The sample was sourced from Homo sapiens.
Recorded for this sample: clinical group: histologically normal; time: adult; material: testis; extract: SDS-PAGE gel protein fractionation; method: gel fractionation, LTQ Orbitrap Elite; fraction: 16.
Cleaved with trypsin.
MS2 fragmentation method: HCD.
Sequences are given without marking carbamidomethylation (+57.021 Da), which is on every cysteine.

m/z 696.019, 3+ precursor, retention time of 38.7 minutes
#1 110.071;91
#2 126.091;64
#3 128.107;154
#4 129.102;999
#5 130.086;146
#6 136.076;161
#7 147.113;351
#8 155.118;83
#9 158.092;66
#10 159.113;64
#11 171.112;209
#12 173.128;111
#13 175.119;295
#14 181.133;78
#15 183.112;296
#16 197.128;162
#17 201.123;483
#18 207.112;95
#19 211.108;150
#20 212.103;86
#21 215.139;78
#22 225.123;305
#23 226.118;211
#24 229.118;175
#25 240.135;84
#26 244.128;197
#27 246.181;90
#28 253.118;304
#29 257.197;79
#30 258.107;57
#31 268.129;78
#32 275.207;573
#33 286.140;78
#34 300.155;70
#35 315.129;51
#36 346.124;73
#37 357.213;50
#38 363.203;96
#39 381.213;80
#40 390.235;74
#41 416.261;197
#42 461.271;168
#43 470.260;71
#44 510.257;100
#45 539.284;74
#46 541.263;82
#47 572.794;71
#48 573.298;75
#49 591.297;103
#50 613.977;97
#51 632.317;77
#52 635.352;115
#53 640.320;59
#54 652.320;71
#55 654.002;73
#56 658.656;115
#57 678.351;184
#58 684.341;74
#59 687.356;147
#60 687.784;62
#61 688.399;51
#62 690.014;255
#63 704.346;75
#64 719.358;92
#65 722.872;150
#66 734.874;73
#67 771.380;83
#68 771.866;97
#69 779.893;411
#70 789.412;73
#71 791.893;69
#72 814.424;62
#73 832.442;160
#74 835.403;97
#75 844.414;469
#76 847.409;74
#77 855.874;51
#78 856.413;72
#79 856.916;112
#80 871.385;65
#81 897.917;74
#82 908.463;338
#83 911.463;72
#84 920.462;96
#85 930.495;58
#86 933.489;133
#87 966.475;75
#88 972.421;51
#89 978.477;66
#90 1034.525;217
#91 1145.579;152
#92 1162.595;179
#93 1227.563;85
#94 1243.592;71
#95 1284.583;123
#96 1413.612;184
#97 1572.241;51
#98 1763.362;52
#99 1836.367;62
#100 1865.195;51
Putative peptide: (+42.01)-LDKENAIDRAEQAEADKK - tentative, 50% or (+42.01)-LDKENALDRAEQAEADKK - tentative, 50%
The sequence fits with Ile and with Leu.
Measured neutral mass: 2085.035 Da
Peaks accounted for (top candidate):
128.107: a1
129.102: y1-18
130.086: y1-17
147.113: y1
253.118: b2-18
257.197: y2-18
275.207: y2
300.155: internal-AID
315.129: internal-ENA
381.213: b3-18
390.235: y3
461.271: y4
510.257: b4-18
573.298: y10^2
640.320: b11-18^2
678.351: y12-18^2
687.356: y12^2
690.014: prec-18^3
704.346: b12-18^2
722.872: y13^2
771.380: y14-17^2
779.893: y14^2
789.412: y7
835.403: y15-18^2
844.414: y15^2
897.917: b16-17^2
908.463: y16^2
1145.579: y10
1243.592: y11-17